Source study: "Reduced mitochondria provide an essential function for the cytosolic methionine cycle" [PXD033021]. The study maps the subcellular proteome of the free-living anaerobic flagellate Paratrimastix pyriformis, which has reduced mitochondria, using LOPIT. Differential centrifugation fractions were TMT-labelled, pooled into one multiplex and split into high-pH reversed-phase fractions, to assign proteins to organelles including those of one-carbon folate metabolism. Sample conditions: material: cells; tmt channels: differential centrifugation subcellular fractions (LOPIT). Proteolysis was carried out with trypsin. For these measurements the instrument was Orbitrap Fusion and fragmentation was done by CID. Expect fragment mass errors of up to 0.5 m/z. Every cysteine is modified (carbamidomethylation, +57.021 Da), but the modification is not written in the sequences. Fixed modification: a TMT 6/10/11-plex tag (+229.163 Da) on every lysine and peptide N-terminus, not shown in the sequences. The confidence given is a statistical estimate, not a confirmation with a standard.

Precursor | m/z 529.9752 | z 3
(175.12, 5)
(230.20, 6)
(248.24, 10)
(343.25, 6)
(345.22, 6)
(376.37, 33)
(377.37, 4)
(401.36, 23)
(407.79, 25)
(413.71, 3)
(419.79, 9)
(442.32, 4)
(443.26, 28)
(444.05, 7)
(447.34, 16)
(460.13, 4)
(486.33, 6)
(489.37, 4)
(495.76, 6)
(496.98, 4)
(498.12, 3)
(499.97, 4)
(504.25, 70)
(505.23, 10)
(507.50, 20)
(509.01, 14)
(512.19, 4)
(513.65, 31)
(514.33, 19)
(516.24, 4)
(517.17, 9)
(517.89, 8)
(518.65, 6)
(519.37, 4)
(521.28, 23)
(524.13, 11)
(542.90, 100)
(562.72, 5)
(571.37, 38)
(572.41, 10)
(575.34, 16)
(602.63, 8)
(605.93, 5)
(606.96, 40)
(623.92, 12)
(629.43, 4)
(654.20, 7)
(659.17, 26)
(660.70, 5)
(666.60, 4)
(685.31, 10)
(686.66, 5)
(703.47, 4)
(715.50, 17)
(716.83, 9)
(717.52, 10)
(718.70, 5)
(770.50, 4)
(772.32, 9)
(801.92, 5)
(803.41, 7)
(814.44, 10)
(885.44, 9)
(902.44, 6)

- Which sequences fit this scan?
  EAAALEAQAGAK
Confidence: 99%

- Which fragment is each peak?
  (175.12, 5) ?
(230.20, 6) ?
(248.24, 10) ?
(343.25, 6) ?
(345.22, 6) ?
(376.37, 33) y(1)
(377.37, 4) y(1)+i
(401.36, 23) ?
(407.79, 25) b(6)^2
(413.71, 3) ?
(419.79, 9) ?
(442.32, 4) ?
(443.26, 28) b(7)^2 or y(7)-H2O^2
(444.05, 7) ?
(447.34, 16) y(2)
(460.13, 4) ?
(486.33, 6) y(3)-H2O
(489.37, 4) ?
(495.76, 6) ?
(496.98, 4) ?
(498.12, 3) ?
(499.97, 4) ?
(504.25, 70) y(3)
(505.23, 10) y(3)+i
(507.50, 20) b(8)^2
(509.01, 14) y(8)^2
(512.19, 4) ?
(513.65, 31) ?
(514.33, 19) ?
(516.24, 4) ?
(517.17, 9) ?
(517.89, 8) ?
(518.65, 6) ?
(519.37, 4) ?
(521.28, 23) ?
(524.13, 11) p-H2O^3
(542.90, 100) b(9)^2
(562.72, 5) ?
(571.37, 38) b(10)^2
(572.41, 10) ?
(575.34, 16) y(4)
(602.63, 8) ?
(605.93, 5) ?
(606.96, 40) b(11)^2
(623.92, 12) ?
(629.43, 4) ?
(654.20, 7) ?
(659.17, 26) ?
(660.70, 5) ?
(666.60, 4) ?
(685.31, 10) b(5)
(686.66, 5) ?
(703.47, 4) y(5)
(715.50, 17) ?
(716.83, 9) ?
(717.52, 10) ?
(718.70, 5) ?
(770.50, 4) ?
(772.32, 9) ?
(801.92, 5) ?
(803.41, 7) ?
(814.44, 10) b(6)
(885.44, 9) b(7)
(902.44, 6) ?

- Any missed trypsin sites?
  No site was missed.

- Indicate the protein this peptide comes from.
  Structural maintenance of chromosomes protein (PAPYR_1950, A0ABQ8UV10), residues 431 to 442.

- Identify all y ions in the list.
  y1, y2, y3, y4, y5 and y8.

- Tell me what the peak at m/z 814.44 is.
  The peak at m/z 814.44 belongs to b(6), i.e. the first 6 residues (EAAALE), charge 1+.